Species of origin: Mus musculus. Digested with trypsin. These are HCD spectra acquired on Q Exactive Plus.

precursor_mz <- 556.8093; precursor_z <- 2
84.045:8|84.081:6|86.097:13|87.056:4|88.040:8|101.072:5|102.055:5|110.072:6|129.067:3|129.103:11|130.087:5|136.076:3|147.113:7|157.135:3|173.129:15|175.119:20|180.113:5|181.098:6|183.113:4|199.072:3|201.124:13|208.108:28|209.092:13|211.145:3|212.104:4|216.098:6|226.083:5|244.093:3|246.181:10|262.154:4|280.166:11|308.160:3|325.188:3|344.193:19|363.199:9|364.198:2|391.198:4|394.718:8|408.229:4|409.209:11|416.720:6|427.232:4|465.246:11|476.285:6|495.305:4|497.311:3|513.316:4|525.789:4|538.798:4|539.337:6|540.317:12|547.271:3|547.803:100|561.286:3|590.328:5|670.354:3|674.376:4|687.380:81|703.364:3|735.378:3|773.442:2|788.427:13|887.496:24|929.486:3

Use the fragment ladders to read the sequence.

The neutral mass calculated from the precursor m/z 556.8093 and charge 2+ is 1111.604 Da.

The y series goes from the C-terminus, and its starting value is water plus a proton (19.018):
y1 175.119: +156.101 = R
y2 262.154: +87.035 = S
y3 363.199: +101.045 = T
y4 476.285: +113.086 = L/I
y5 590.328: +114.043 = N
y6 687.380: +97.052 = P
y7 788.427: +101.047 = T
y8 887.496: +99.069 = V
From the last y ion up to MH+: 225.12 = tentatively P + Q, order unknown

Together the steps give (225.12 Da)VTPNLTSR, with each open stretch written as its mass. I and L are not distinguished.

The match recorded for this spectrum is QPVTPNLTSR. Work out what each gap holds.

The gap of 225.12 is QP, calculated 225.111.
The whole peptide comes to 1111.599 Da, against 1111.604 measured.

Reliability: very high
Annotation: prec-H2O²⁺ = 547.803, y6 = 687.380, b2-H2O = 208.108, y8 = 887.496, y1 = 175.119, y6²⁺ = 344.193, int VT-CO = 173.129, b2-NH3 = 209.092, y7 = 788.427, immonium L/I = 86.097, int VT = 201.124, b4-NH3 = 409.209, y3 = 363.199, y7²⁺ = 394.718, immonium Q-NH3 = 84.045, y4 = 476.285, y5 = 590.328, a1 = 101.072, int PN = 212.104, int VT-H2O = 183.113, immonium N = 87.056, y2 = 262.154, b4-H2O = 408.229, b3-NH3 = 308.160, b3 = 325.188, y6-NH3 = 670.354